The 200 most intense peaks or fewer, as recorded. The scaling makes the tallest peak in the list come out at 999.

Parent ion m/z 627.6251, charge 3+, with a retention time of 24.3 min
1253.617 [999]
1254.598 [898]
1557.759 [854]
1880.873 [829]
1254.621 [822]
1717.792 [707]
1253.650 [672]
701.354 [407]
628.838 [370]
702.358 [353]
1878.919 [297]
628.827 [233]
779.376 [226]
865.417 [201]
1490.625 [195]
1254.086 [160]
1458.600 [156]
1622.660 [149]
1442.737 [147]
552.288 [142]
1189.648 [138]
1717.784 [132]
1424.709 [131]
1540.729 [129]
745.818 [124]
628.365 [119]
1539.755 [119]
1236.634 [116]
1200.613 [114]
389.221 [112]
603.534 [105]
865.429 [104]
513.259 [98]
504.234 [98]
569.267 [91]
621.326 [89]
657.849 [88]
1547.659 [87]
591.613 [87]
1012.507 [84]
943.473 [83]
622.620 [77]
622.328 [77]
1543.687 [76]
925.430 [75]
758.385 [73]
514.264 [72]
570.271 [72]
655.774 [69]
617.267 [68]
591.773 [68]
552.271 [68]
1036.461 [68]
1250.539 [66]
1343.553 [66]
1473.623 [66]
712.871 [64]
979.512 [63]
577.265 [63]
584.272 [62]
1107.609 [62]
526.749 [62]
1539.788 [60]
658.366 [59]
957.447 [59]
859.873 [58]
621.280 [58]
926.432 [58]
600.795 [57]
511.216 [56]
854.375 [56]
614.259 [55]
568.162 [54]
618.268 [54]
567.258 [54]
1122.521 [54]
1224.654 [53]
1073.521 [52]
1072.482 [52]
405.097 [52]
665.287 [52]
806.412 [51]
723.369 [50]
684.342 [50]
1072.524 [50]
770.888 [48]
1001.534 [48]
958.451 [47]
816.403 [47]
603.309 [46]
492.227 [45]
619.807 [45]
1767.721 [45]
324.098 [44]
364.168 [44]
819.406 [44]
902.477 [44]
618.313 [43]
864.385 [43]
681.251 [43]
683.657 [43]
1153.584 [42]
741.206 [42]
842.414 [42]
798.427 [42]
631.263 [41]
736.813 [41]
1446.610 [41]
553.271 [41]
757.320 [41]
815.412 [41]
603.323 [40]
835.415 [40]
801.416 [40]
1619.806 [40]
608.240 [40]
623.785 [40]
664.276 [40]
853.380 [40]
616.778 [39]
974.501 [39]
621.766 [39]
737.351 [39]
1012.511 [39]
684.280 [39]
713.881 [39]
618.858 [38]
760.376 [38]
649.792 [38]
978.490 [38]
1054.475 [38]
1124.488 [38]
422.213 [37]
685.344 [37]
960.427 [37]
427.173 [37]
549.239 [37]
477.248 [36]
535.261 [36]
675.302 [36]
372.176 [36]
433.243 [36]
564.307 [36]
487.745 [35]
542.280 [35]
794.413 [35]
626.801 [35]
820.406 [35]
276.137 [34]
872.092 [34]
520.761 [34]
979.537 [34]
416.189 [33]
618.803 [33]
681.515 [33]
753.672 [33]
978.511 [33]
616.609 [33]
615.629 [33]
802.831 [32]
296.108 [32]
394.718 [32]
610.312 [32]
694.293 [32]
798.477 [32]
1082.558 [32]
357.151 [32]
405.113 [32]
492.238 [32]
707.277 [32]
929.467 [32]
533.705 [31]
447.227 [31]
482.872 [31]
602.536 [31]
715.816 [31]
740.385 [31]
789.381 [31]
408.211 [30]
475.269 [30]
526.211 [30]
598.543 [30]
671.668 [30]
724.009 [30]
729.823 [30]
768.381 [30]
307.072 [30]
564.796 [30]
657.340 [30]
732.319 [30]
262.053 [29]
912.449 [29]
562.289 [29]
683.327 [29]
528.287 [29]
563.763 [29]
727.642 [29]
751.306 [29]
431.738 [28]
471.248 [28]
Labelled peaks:
296.108,a2
324.098,b2
408.211,y7++
568.162,b4
600.795,y10++
603.323,y5-H2O
621.326,y5
621.766,b10-H2O++
657.340,y11++
681.251,b5
712.871,y12-H2O++
736.813,b12-H2O++
740.385,y6-H2O
745.818,b12++
758.385,y6
779.376,y13++
802.831,b13-NH3++
815.412,y7
943.473,y8
1072.524,y9
1073.521,y9 M+1
1200.613,y10
1343.553,b11-H2O
1424.709,y12-H2O
1442.737,y12
1473.623,b12-NH3
1490.625,b12
1539.755,y13-H2O
1540.729,y13-NH3
1557.759,y13
1717.792,y14
Match: YC[+57.0215]DELKEQGHTEMIK, 0.99
Error: +4.8 ppm | Share of listed intensity explained: 21% | Organism: Chryseobacterium nematophagum | Measured neutral mass: 1879.853 Da | Order taken from the database: T11-E12, M13-K15

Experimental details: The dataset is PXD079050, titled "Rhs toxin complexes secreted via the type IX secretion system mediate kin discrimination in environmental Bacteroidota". Species sampled: Chryseobacterium nematophagum. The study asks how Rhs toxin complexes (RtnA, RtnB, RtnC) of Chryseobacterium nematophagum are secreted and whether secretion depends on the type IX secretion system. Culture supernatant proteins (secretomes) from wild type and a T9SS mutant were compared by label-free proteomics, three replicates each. Digestion enzyme: trypsin. The measurements were made on timsTOF HT.